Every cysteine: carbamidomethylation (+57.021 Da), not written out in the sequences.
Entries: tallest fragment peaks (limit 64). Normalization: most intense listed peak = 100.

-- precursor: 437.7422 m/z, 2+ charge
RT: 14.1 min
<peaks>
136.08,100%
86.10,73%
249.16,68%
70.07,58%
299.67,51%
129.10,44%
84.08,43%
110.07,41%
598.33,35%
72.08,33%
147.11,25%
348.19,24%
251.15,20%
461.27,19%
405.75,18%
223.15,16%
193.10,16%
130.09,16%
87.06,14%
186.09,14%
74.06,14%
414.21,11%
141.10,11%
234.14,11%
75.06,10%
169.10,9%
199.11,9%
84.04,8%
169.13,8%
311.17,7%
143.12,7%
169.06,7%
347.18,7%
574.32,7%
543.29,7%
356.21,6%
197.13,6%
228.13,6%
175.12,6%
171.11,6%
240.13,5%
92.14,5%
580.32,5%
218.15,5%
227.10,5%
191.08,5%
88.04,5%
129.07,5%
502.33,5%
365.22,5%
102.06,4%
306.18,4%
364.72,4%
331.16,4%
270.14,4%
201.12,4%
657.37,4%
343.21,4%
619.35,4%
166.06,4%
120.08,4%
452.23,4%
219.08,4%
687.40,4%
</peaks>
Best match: YIHINSK
Confidence: firm
Chemical formula: C40H63N11O11
Calculated monoisotopic mass: 873.4709 Da
Mass error: -1.1 ppm
Explained intensity: 64%
Protein match: Fe-S oxidoreductase (COPRO5265_1239, B5Y9U8)
Protein's organism: Coprothermobacter proteolyticus
Precursor neutral mass: 873.470 Da
Order not fixed by the main ion series: none
Identified fragments: 84.08 is imm K-NH3, 86.10 is imm L/I, 87.06 is imm N, 110.07 is imm H, 129.10 is y1-H2O, 130.09 is y1-NH3, 136.08 is imm Y, 147.11 is y1, 223.15 is int IH-CO, 228.13 is int IN, 234.14 is y2, 249.16 is a2, 251.15 is int IH, 299.67 is y5++, 331.16 is y3-NH3, 348.19 is y3, 356.21 is y6++, 414.21 is b3, 452.23 is int HINS, 461.27 is y4, 580.32 is y5-H2O, 598.33 is y5

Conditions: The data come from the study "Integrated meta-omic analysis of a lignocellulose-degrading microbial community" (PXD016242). Sample conditions: organism: SEM1b microbial consortium (Ruminiclostridium thermocellum, Coprothermobacter proteolyticus, Methanothermobacter thermautotrophicus and others); material: cells from culture; medium: spruce cellulose medium; time: 23 h. Digestion was done with trypsin. Measured on Q Exactive (HCD).